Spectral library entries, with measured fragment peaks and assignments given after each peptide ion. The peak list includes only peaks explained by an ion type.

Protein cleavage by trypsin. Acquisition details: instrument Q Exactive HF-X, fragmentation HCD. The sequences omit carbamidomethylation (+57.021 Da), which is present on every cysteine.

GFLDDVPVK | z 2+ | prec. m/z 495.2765
-----
mz 120.083; rel 67; assignment imm(F)
mz 129.104; rel 7; assignment y1-H2O
mz 130.088; rel 4; assignment y1-NH3
mz 147.115; rel 14; assignment y1
mz 169.136; rel 6; assignment int(VP-CO)
mz 177.105; rel 100; assignment a2
mz 197.131; rel 9; assignment int(VP)
mz 201.126; rel 4; assignment int(LD-CO)
mz 205.100; rel 28; assignment b2
mz 229.121; rel 3; assignment int(LD)
mz 343.239; rel 63; assignment y3
mz 344.150; rel 7; assignment int(LDD)
mz 442.308; rel 18; assignment y4
mz 557.337; rel 13; assignment y5
mz 672.366; rel 40; assignment y6
mz 785.450; rel 41; assignment y7
-----
Chance of being right: 0.99

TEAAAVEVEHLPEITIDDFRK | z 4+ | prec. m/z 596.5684
-----
mz 102.057; rel 14; assignment imm(E)
mz 115.088; rel 17; assignment int(AA-CO)
mz 120.083; rel 17; assignment imm(F)
mz 129.104; rel 12; assignment y1-H2O
mz 143.084; rel 29; assignment int(AA)
mz 143.120; rel 22; assignment int(AV-CO)
mz 147.115; rel 13; assignment y1
mz 171.115; rel 11; assignment int(AV)
mz 203.106; rel 100; assignment a2
mz 214.122; rel 27; assignment int(AAA)
mz 231.100; rel 75; assignment b2
mz 302.139; rel 23; assignment b3
mz 447.741; rel 11; assignment y7 2+
mz 450.289; rel 28; assignment y3
mz 565.318; rel 15; assignment y4
mz 617.337; rel 14; assignment y10 2+
mz 680.346; rel 37; assignment y5
mz 793.431; rel 30; assignment y6
mz 894.479; rel 25; assignment y7
mz 920.990; rel 19; assignment y15 2+
mz 1233.664; rel 30; assignment y10
-----
Chance of being right: 0.99

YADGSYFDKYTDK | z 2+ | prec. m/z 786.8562
-----
mz 120.083; rel 24; assignment imm(F)
mz 129.104; rel 28; assignment y1-H2O
mz 136.077; rel 100; assignment imm(Y)
mz 147.115; rel 33; assignment y1
mz 207.116; rel 84; assignment a2
mz 235.111; rel 43; assignment b2
mz 262.144; rel 19; assignment y2
mz 350.140; rel 21; assignment b3
mz 363.193; rel 18; assignment y3
mz 526.260; rel 17; assignment y4
mz 612.293; rel 32; assignment y10 2+
mz 654.354; rel 21; assignment y5
mz 669.805; rel 44; assignment y11 2+
mz 705.326; rel 32; assignment y12 2+
mz 777.858; rel 23; assignment prec-H2O 2+
mz 916.451; rel 23; assignment y7
mz 1079.519; rel 24; assignment y8
mz 1223.577; rel 18; assignment y10
mz 1338.604; rel 34; assignment y11
-----
Chance of being right: 0.99

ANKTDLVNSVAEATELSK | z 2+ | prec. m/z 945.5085
-----
mz 129.104; rel 100; assignment y1-H2O
mz 147.115; rel 17; assignment y1
mz 234.148; rel 45; assignment y2
mz 243.149; rel 11; assignment int(NK)
mz 296.176; rel 13; assignment b3-H2O
mz 297.159; rel 21; assignment b3-NH3
mz 314.187; rel 26; assignment b3
mz 347.233; rel 30; assignment y3
mz 397.225; rel 10; assignment b4-H2O
mz 415.235; rel 31; assignment b4
mz 458.269; rel 11; assignment y4-H2O
mz 476.278; rel 19; assignment y4
mz 530.264; rel 41; assignment b5
mz 577.327; rel 23; assignment y5
mz 626.326; rel 9; assignment b6-NH3
mz 643.350; rel 39; assignment b6
mz 648.364; rel 28; assignment y6
mz 714.427; rel 9; assignment a7
mz 725.398; rel 12; assignment b7-NH3
mz 742.419; rel 47; assignment b7
mz 777.408; rel 18; assignment y7
mz 848.447; rel 50; assignment y8
mz 852.966; rel 29; assignment y16 2+
mz 856.466; rel 11; assignment b8
mz 936.506; rel 29; assignment prec-H2O 2+
mz 936.999; rel 58; assignment prec-NH3 2+
mz 1034.550; rel 36; assignment y10
mz 1042.567; rel 10; assignment b10
mz 1148.595; rel 90; assignment y11
mz 1247.664; rel 51; assignment y12
mz 1360.751; rel 20; assignment y13
mz 1475.780; rel 27; assignment y14
mz 1576.827; rel 32; assignment y15
-----
Chance of being right: 0.99